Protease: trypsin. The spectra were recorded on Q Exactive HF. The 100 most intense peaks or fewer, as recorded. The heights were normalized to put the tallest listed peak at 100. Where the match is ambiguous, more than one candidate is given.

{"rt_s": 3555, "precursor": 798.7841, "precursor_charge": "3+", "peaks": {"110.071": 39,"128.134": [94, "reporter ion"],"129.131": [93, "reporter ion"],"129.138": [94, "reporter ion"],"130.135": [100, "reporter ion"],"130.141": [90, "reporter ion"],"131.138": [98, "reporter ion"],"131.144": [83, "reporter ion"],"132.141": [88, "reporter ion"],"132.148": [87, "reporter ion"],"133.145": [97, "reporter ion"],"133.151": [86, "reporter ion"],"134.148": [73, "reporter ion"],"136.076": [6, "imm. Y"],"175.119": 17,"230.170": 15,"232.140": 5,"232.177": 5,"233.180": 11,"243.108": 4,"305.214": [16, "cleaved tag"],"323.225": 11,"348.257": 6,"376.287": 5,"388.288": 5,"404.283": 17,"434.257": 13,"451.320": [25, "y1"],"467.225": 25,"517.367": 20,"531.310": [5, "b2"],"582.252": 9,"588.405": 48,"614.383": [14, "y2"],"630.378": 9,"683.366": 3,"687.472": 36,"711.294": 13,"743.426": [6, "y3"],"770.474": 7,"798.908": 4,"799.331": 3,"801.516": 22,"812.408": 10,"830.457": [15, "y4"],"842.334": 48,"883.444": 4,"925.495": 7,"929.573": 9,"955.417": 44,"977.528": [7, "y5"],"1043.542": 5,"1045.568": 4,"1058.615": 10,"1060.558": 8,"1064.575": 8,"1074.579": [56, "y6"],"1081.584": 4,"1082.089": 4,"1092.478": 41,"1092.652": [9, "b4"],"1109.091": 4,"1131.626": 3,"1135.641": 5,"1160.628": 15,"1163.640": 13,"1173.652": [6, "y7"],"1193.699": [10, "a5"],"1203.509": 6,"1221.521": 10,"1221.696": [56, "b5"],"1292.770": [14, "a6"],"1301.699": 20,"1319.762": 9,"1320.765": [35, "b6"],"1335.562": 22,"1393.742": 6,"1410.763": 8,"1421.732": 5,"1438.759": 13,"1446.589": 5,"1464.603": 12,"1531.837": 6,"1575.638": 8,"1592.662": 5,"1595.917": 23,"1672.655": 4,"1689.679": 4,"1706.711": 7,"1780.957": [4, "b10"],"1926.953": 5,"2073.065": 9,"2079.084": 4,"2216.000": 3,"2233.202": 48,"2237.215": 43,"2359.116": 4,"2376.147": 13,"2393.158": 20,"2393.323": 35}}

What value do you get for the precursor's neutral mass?
M = (m/z − 1.00728) × 3 = 2393.330 Da.

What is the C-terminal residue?
Lysine, written K.

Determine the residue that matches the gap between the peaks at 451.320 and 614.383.
It works out to 163.063, which fits tyrosine (Y) (residue mass 163.063).

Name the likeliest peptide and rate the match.
1. [TMTpro]-PEK[TMTpro]EEVPFSEYK[TMTpro] (prob. 99%)

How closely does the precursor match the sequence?
We calculate m/z 798.7839, so the error is +0.2 ppm.